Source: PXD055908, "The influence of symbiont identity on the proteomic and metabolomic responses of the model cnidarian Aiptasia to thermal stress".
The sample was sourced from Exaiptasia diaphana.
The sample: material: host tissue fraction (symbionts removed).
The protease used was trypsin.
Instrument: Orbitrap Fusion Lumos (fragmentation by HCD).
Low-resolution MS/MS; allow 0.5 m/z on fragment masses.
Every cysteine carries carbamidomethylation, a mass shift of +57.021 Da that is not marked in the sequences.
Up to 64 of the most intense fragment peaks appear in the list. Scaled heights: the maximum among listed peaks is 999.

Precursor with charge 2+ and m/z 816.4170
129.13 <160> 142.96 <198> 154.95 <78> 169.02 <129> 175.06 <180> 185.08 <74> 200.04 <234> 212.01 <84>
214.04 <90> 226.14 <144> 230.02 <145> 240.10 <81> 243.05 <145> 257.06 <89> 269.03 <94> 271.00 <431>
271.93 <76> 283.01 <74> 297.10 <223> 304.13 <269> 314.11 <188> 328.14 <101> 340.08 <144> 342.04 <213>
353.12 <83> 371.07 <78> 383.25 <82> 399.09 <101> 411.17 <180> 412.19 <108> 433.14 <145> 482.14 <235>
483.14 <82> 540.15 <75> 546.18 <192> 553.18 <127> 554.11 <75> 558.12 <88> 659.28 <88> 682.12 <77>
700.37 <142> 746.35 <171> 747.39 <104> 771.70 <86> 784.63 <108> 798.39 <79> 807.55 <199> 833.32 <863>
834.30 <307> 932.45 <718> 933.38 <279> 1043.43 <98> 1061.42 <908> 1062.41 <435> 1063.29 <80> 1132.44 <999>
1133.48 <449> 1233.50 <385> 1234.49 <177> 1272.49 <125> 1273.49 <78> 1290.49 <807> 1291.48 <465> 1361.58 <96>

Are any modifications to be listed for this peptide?
No modifications to list.

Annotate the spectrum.
175.06,y_1 +R
304.13,y_2 +E
433.14,y_3 +E
546.18,y_4 +L
659.28,y_5 +I
746.35,y_6 +S
833.32,y_7 +S
932.45,y_8 +V
1061.42,y_9 +E
1132.44,y_10 +A
1233.50,y_11 +T
1290.49,y_12 +G
1361.58,y_13 +A
142.96,b_2 +AA
214.04,b_3 +A
271.00,b_4 +G
342.04,b_5 +A
399.09,b_6 +G
1043.43,y_9-H2O
1272.49,y_12-H2O
482.14,b_7-H2O
553.18,b_8-H2O
682.12,b_9-H2O
243.05,a_4
314.11,a_5
371.07,a_6
807.55,precursor-H2O++
483.14,b_7-H2O isotope
747.39,y_6 isotope
834.30,y_7 isotope
933.38,y_8 isotope
1062.41,y_9 isotope
1133.48,y_10 isotope
1234.49,y_11 isotope
1291.48,y_12 isotope

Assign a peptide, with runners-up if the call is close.
AAAGAGTAEVSSILEER, very strong

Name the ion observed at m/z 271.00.
m/z 271.00 corresponds to b_4, i.e. the first 4 residues (AAAG), charge 1+.

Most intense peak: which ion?
That's y_10 at m/z 1132.44, in other words the last 10 residues (AEVSSILEER), charge 1+.

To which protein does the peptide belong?
ATP synthase subunit alpha (A0A913X1G2), residues 44 to 60.

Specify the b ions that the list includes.
b2, b3, b4, b5 and b6.